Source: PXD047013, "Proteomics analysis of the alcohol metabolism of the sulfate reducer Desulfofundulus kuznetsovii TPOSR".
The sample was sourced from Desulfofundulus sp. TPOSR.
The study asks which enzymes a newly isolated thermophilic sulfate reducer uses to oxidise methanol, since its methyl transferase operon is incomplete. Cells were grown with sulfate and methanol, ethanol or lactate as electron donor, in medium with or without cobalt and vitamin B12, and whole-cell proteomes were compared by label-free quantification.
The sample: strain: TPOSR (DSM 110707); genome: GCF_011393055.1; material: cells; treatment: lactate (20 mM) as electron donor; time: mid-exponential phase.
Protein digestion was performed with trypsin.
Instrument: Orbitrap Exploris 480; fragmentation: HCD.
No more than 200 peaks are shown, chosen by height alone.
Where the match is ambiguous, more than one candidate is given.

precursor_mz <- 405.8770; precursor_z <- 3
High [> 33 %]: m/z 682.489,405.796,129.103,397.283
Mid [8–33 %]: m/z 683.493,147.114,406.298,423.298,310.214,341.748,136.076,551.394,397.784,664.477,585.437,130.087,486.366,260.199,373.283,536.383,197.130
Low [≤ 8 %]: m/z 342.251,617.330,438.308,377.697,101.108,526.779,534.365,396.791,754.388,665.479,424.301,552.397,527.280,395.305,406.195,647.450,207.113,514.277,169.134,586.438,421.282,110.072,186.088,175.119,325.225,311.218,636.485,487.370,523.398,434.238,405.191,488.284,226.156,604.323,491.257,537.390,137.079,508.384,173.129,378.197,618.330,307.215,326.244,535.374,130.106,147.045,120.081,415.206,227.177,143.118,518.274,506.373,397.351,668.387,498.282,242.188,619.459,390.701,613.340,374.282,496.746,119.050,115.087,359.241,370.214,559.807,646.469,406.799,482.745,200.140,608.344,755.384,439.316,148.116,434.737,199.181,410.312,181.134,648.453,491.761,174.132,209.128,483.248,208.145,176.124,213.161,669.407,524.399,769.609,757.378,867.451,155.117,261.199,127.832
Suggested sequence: YANLHEEIAR (0.90)
Calculated mass: 1214.6044 Da | Precursor mass error: +3.9 ppm | Intensity explained: 11% | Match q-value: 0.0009 | Source protein: 3-methyl-2-oxobutanoate hydroxymethyltransferase (panB, A0A1M6DZG1) | Residues: 237-246 | Residues whose order the peaks leave open: I8-A9
Annotation:
  175.119 y1
  359.241 y3
  488.284 y4
  617.330 y5
  754.388 y6
  377.697 y6++
  434.238 y7++
  491.257 y8++
  526.779 y9++
  482.745 y8-NH3++
  207.113 a2
  110.072 immonium H
  136.076 immonium Y
  137.079 immonium Y 13C
  176.124 y1 13C
  378.197 y6++ 13C
  434.737 y7++ 13C
  483.248 y8-NH3++ 13C
  491.761 y8++ 13C
  527.280 y9++ 13C
  618.330 y5 13C
Probable second peptide in the scan: KPVIILK, charge 2, m/z 405.80; its peaks: y1 147.114, b2 226.156, y2 260.199, b3 325.225, y3 373.283, b4 438.308, y4 486.366, b5 551.394, y5 585.437, b6 664.477, y6 682.489